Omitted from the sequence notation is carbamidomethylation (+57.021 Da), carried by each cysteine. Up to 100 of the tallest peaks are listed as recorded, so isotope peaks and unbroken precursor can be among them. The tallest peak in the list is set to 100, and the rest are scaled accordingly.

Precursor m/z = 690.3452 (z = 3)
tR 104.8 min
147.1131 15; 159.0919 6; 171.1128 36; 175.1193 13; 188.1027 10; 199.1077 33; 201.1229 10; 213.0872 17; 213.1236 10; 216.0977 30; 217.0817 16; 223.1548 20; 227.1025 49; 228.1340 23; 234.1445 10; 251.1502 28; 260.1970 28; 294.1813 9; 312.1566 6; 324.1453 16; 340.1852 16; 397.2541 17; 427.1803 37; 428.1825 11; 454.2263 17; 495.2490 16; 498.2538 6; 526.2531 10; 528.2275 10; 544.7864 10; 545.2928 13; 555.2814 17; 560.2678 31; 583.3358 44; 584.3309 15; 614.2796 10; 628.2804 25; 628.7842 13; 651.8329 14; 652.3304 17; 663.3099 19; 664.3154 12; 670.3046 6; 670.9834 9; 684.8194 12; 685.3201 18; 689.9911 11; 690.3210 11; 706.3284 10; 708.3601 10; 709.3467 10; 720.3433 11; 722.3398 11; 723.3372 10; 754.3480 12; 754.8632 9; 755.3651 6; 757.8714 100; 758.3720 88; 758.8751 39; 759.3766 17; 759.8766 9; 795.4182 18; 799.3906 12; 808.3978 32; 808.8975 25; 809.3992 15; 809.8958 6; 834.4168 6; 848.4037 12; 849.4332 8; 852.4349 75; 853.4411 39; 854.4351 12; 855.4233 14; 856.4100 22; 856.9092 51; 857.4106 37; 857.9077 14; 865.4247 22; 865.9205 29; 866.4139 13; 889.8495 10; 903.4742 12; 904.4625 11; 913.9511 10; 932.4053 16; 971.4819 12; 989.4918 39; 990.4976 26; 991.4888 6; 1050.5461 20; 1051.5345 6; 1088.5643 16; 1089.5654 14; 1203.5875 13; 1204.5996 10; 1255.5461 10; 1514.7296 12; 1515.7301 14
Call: [Acetyl]-VDINAPDVDVHGPDWHLK (almost certain, 99%)
Modified residues: acetylation on the N-terminus | Precursor mass error: +6.0 ppm | Explained intensity: 44% | Cleavages seen: 12 of 17 | Taxon: Homo sapiens | Residues the ladder does not order: V1-A5, P13-D14
Peak assignments: 757.87: y13++, 758.37: y13++ isotope, 852.43: y7, 583.34: y4, 989.49: y8, 853.44: y7 isotope, 758.88: y13++ 2nd isotope, 427.18: int PDVD, 260.20: y2, 990.50: y8 isotope, 663.31: int PDVDVH, 795.42: y6, 555.28: b5, 652.33: b6, 397.25: y3, 759.38: y13++ 3rd isotope, 1088.56: y9, 495.25: y8++, 147.11: y1, 651.83: y11++, 1089.57: y9 isotope, 1515.73: y13 isotope, 545.29: y9++ isotope, 1203.59: y10, 664.32: int PDVDVH isotope, 1514.73: y13, 971.48: y8-H2O, 428.18: int PDVD isotope, 709.35: y12++, 544.79: y9++, 526.25: int PDVDV, 1204.60: y10 isotope, 312.16: int PDV, 834.42: y7-H2O, 159.09: Imm-W

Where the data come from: Sampled organism(s): Homo sapiens. Recorded for this sample: strain: LoVo. enzyme=trypsin. Fragmentation technique: HCD.